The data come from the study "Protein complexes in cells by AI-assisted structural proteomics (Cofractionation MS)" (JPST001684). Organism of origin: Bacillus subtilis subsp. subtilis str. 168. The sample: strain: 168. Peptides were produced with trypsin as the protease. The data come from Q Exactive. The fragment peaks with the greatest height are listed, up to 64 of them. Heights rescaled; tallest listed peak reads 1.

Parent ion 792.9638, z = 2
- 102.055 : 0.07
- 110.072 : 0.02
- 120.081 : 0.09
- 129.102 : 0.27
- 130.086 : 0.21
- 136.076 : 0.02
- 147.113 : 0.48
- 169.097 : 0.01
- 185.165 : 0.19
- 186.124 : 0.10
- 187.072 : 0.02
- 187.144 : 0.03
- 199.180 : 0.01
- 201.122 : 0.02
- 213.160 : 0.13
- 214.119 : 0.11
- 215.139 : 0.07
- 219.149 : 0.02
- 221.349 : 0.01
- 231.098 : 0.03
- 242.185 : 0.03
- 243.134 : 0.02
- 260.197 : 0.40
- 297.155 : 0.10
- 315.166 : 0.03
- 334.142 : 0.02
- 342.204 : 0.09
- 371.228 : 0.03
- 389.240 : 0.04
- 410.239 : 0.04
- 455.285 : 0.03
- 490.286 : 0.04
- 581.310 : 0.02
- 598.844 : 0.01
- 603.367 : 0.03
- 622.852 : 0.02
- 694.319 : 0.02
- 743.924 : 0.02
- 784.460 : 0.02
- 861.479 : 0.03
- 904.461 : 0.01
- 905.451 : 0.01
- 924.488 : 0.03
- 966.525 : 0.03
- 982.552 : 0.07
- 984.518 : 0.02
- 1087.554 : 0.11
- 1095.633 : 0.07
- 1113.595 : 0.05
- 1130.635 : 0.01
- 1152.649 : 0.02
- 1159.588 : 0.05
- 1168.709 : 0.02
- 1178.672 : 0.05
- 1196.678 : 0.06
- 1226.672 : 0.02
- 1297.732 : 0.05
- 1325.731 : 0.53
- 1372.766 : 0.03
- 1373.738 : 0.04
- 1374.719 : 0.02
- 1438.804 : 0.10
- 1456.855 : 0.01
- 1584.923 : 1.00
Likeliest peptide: VLEIIREELTEIK
Reliability: firm
Molecular formula: C71H125N17O23 | Theoretical neutral mass: 1583.9134 Da | Mass error: -0.2 ppm | Cleavages seen: 8 of 12 | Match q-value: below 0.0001 | Species: Bacillus subtilis
Annotated peaks: parent (1584.923); b11 (1325.731); y1 (147.113); y2 (260.197); y1-H2O (129.102); y1-NH3 (130.086); a2 (185.165); b2 (213.160); b12 (1438.804); b3 (342.204); immonium E (102.055); b9 (1095.633); int LT (215.139); b8 (982.552); b10 (1196.678); y9-NH3 (1113.595); a11 (1297.732); b10-H2O (1178.672); y4 (490.286); y3 (389.240); int LT-CO (187.144); y3-H2O (371.228); b4 (455.285); y2-H2O (242.185); int TE (231.098); y5 (603.367); y11 (1372.766); int LE (243.134); parent-NH3(2+) (784.460); y9 (1130.635); b10(2+) (598.844)